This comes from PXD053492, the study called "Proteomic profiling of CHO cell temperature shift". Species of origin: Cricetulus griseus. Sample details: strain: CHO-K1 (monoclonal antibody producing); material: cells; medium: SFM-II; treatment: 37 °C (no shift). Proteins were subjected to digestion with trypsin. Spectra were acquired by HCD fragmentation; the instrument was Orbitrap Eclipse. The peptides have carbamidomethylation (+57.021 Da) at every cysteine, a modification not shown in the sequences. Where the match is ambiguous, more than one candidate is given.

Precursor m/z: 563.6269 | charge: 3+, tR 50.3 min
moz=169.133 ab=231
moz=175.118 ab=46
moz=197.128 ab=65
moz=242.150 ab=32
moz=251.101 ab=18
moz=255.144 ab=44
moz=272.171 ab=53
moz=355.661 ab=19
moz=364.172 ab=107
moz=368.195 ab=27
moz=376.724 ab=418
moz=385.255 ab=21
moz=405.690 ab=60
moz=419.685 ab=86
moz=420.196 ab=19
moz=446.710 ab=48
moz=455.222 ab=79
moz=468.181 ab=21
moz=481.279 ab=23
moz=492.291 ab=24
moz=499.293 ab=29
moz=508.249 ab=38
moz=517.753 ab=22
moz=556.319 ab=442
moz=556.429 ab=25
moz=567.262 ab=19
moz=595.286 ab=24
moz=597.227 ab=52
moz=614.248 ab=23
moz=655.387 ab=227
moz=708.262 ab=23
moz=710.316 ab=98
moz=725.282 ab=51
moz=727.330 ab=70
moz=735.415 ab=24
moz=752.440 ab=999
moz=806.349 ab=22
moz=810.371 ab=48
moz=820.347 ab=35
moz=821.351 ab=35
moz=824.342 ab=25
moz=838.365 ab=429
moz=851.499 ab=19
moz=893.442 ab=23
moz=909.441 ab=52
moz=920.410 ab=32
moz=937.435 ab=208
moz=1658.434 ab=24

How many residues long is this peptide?
It contains 15 residues.

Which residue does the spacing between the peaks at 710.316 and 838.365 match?
Observed difference: 128.049. Matching residue: glutamine (Q). Residue mass: 128.059.

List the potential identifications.
- IQEHSDQVPVGNIPR [99%]

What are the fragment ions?
169.133 [internal-VP-CO]; 175.118 [y1+]; 197.128 [internal-VP]; 242.150 [b2+]; 255.144 [y2-NH3+]; 272.171 [y2+]; 355.661 [b6++]; 368.195 [internal-PVGN]; 376.724 [y7++]; 385.255 [y3+]; 419.685 [b7++]; 468.181 [internal-HSDQ]; 481.279 [internal-PVGNI]; 499.293 [y4+]; 508.249 [b4+]; 517.753 [b9++]; 556.319 [y5+]; 595.286 [b5+]; 655.387 [y6+]; 710.316 [b6+]; 735.415 [y7-NH3+]; 752.440 [y7+]; 810.371 [a7+]; 820.347 [b7-H2O+]; 821.351 [b7-NH3+]; 838.365 [b7+]; 851.499 [y8+]; 909.441 [a8+]; 920.410 [b8-NH3+]; 937.435 [b8+]

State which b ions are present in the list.
b2, b4, b5, b6, b7, b8 and b9.

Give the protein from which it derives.
DNA replication licensing factor MCM7 (Mcm7, A0A8C2MVH8), residues 237 to 251.